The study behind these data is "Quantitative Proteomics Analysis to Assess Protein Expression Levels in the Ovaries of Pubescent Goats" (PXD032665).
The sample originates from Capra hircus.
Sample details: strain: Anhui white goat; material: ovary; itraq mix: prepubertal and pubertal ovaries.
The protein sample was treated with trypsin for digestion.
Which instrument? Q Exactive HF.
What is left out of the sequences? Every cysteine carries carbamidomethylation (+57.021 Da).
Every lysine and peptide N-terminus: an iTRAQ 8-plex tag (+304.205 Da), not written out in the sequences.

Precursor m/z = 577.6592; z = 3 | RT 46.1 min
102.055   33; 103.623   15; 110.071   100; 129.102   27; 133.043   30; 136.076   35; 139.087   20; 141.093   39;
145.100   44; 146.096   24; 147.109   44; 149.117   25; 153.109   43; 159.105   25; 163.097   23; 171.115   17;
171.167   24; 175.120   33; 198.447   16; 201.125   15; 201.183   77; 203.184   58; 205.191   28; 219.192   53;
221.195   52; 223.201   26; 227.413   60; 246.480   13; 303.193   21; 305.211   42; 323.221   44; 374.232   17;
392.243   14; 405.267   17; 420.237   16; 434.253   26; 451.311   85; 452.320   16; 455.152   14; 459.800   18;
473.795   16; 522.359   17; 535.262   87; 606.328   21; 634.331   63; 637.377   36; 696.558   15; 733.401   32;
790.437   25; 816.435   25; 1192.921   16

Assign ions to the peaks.
| m/z | ion |
|---|---|
| 535.26 | b2 |
| 451.31 | y1 |
| 634.33 | b3 |
| 305.21 | whole tag |
| 637.38 | y3 |
| 733.40 | b4 |
| 816.44 | b5-H2O |
| 420.24 | b1 |
| 392.24 | a1 |

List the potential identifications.
DDVVTFIDAK [0.99]

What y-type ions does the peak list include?
y1 and y3.